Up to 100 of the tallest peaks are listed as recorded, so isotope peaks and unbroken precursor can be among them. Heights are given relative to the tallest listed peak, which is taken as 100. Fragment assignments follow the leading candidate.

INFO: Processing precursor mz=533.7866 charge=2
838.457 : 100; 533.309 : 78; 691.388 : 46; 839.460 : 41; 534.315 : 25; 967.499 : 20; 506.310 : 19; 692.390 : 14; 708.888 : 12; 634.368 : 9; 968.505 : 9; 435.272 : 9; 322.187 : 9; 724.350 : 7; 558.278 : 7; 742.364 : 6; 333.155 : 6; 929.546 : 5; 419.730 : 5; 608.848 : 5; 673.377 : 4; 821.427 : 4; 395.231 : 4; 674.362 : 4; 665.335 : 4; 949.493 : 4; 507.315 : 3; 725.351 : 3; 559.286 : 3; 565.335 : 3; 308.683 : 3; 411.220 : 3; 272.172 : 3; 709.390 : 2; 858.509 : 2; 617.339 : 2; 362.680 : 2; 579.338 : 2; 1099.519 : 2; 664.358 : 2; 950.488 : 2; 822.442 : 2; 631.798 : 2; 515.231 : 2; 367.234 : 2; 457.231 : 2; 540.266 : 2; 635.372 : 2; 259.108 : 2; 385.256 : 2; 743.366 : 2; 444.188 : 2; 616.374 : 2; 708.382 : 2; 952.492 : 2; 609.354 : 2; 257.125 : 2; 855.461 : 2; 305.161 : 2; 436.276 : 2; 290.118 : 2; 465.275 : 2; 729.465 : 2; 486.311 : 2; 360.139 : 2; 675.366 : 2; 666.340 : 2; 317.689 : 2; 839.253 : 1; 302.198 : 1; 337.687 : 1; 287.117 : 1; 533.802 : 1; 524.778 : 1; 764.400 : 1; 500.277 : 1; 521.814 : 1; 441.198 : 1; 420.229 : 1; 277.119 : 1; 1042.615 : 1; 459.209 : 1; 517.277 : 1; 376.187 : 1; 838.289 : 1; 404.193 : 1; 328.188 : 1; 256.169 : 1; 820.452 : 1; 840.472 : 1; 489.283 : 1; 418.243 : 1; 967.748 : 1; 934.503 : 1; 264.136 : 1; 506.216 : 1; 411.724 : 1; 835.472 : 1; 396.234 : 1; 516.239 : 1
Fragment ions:
int GQA: 257.13
int EF-H2O: 259.11
int EF: 277.12
y2-NH3: 305.16
y5 2+: 317.69
y2: 322.19
int FGQ: 333.16
y6-NH3 2+: 337.69
b3: 376.19
int FGQA: 404.19
y7-NH3 2+: 411.22
y7-NH3 2+ iso1: 411.72
y3-NH3: 418.24
y7 2+: 419.73
y7 2+ iso1: 420.23
y3: 435.27
y3 iso1: 436.28
y4-NH3: 489.28
y4: 506.31
y4 iso1: 507.32
prec-H2O 2+: 524.78
y5-NH3: 617.34
y5: 634.37
y5 iso1: 635.37
y6-NH3: 674.36
y6-NH3 iso1: 675.37
y6: 691.39
y6 iso1: 692.39
y7-NH3: 821.43
y7: 838.46
y7 iso1: 839.46
y8-H2O: 949.49
y8-H2O iso1: 950.49
y8: 967.50
y8 iso1: 968.51
Sequence: VEFGQALFR, probability 0.99
Monoisotopic mass: 1065.5607 Da; Precursor mass error: -2.0 ppm; Share of listed intensity explained: 57%; Bonds covered: 7 of 8; Measured neutral mass: 1065.559 Da; Order taken from the database: F8-R9

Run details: The sample analysed here came from Myxococcus xanthus DK 1622. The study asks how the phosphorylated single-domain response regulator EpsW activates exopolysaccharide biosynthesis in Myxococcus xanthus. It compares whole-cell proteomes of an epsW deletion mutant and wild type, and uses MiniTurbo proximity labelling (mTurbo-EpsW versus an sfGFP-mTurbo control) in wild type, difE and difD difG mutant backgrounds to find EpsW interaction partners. Recorded for this sample: strain: DK1622 background; material: cells. Proteolytic enzyme: trypsin. Acquired on Orbitrap Exploris 480 with HCD.